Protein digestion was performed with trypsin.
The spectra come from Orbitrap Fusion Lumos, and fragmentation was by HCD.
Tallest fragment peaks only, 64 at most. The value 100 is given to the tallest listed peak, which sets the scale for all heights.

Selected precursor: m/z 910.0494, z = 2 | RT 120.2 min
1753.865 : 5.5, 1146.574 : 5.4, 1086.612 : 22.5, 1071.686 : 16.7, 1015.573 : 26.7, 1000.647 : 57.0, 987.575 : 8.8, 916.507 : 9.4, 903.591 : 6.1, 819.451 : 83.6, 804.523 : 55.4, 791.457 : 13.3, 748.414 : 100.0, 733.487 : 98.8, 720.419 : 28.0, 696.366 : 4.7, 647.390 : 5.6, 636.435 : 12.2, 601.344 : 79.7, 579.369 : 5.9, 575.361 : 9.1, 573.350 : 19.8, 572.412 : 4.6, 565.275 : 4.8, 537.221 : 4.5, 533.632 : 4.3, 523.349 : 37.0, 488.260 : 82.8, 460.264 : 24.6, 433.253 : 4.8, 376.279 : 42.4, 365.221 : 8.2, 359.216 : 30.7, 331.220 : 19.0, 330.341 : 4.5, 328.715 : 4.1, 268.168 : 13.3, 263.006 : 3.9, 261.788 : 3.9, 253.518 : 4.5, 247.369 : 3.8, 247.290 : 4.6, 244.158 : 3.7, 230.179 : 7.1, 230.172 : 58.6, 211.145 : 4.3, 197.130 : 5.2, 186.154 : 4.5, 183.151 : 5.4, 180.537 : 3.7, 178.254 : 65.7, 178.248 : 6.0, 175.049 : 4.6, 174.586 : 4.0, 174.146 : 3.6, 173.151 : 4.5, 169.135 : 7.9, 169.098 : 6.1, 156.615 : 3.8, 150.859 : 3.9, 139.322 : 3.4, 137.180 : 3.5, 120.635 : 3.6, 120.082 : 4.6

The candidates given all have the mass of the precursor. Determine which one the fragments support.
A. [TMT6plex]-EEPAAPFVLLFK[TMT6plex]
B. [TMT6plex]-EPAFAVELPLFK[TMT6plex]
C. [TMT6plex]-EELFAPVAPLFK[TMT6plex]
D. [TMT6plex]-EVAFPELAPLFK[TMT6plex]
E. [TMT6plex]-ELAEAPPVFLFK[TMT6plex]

(C)
Matching the b and y ions to the spectrum gives 5 for A, 7 for B, 16 for C, 8 for D and 4 for E.

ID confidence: 99%
Identified fragments: 748.414 (b4), 733.487 (y4), 819.451 (b5), 488.260 (b2), 601.344 (b3), 230.172 (cleaved tag), 1000.647 (y7), 804.523 (y5), 376.279 (y1), 523.349 (y2), 359.216 (b1), 720.419 (a4), 1015.573 (b7), 460.264 (a2), 1086.612 (b8), 573.350 (a3), 331.220 (a1), 1071.686 (y8), 268.168 (int(APV)), 791.457 (a5), 636.435 (y3), 916.507 (b6), 987.575 (a7), 365.221 (int(PVAP)), 169.135 (int(PV-CO)), 169.098 (int(AP)), 903.591 (y6), 183.151 (int(PL-CO)), 197.130 (int(PV)), 120.082 (F immonium), 211.145 (int(PL))